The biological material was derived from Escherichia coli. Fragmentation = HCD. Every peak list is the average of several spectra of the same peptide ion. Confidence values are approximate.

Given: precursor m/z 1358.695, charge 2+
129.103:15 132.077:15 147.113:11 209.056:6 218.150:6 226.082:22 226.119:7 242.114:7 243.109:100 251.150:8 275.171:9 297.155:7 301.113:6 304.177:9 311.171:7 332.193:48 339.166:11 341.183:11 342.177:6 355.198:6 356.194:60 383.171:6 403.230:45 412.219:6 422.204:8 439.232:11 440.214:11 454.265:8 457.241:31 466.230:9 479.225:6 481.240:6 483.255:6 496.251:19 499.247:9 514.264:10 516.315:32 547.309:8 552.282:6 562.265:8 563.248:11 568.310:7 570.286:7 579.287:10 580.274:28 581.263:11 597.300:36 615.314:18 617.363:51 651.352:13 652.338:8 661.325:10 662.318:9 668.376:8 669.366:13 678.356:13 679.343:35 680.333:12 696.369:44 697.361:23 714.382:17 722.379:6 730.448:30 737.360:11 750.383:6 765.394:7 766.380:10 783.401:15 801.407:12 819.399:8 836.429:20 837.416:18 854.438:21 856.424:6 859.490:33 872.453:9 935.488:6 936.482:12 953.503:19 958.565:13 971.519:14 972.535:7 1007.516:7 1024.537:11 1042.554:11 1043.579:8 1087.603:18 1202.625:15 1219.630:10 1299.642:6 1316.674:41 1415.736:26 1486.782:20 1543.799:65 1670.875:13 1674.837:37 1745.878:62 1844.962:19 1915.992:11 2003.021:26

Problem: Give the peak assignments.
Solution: y_1 +K (147.113), y_2 +A (218.150), y_3 +G (275.171), y_4 +G (332.193), y_5 +A (403.230), y_6 +L (516.315), y_7 +T (617.363), y_8 +L (730.448), y_9 +E (859.490), y_10 +V (958.565), y_11 +E (1087.603), y_12 +D (1202.625), y_13 +N (1316.674), y_14 +V (1415.736), y_15 +A (1486.782), y_16 +G (1543.799), y_17 +M (1674.837), y_18 +A (1745.878), y_19 +V (1844.962), y_20 +A (1915.992), y_21 +S (2003.021), b_2 +NQ (243.109), b_3 +L (356.194), b_4 +T (457.241), b_5 +G (514.264), b_6 +T (615.314), b_7 +V (714.382), b_8 +S (801.407), b_9 +A (872.453), b_10 +V (971.519), b_11 +A (1042.554), y_1-H2O (129.103), y_13-NH3 (1299.642), b_2-NH3 (226.082), b_3-NH3 (339.166), b_4-H2O (439.232), b_4-NH3 (440.214), b_5-H2O (496.251), b_6-H2O (597.300), b_7-H2O (696.369), b_7-NH3 (697.361), b_8-H2O (783.401), b_9-H2O (854.438), b_10-H2O (953.503), b_11-H2O (1024.537), int. GAVN (342.177), b_10 iso1 (972.535)

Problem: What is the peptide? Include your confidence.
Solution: NQLTGTVSAVAMGAVNDEVELTLAGGAK (confident)

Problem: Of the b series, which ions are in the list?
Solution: b2, b3, b4, b5, b6, b7, b8, b9, b10 and b11.

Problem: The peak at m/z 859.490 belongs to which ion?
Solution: The signal at m/z 859.490 is annotated y_9: the last 9 residues (ELTLAGGAK), charge 1+.

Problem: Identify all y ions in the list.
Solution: y1, y2, y3, y4, y5, y6, y7, y8, y9, y10, y11, y12, y13, y14, y15, y16, y17, y18, y19, y20 and y21.

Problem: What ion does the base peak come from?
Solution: The ion observed at m/z 243.109 is b_2. It represents the first 2 residues (NQ), charge 1+.